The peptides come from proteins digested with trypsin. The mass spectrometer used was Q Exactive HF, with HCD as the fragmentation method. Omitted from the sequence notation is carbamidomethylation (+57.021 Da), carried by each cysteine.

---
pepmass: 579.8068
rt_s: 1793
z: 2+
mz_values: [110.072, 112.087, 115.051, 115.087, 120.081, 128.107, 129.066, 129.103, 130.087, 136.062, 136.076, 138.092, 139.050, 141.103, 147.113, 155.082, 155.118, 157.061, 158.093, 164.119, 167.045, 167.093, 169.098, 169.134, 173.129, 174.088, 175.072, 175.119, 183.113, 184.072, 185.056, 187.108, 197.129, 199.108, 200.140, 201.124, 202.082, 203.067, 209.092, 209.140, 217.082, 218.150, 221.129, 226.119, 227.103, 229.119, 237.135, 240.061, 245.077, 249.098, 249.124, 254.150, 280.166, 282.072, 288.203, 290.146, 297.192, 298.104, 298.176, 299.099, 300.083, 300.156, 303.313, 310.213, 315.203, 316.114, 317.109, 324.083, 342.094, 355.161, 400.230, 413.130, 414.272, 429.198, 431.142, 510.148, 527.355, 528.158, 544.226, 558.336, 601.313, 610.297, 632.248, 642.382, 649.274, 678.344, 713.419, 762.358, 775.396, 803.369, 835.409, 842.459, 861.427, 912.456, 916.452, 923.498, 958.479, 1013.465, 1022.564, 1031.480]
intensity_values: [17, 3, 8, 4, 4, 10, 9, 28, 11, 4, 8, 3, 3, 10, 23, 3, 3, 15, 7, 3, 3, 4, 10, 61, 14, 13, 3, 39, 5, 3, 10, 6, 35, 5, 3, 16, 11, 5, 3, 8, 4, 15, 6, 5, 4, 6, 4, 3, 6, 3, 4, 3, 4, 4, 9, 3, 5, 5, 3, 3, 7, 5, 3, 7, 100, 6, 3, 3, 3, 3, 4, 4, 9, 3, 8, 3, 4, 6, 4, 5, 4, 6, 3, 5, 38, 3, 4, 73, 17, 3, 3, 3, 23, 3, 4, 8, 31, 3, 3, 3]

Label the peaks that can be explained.
y1	175.119
y2	290.146
y5	649.274
y6	762.358
y7	861.427
y8	958.479
b2	201.124
b3	298.176
y1-NH3	158.093
y5-NH3	632.248
b2-H2O	183.113
b3-H2O	280.166
a2	173.129
internal PVL	310.213
imm(R-NH3)	112.087

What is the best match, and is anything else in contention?
  VTPVLACQDR [good, 90%]

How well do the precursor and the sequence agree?
The computed m/z is 579.8004; the error is therefore +11.0 ppm.

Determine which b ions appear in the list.
b2 and b3.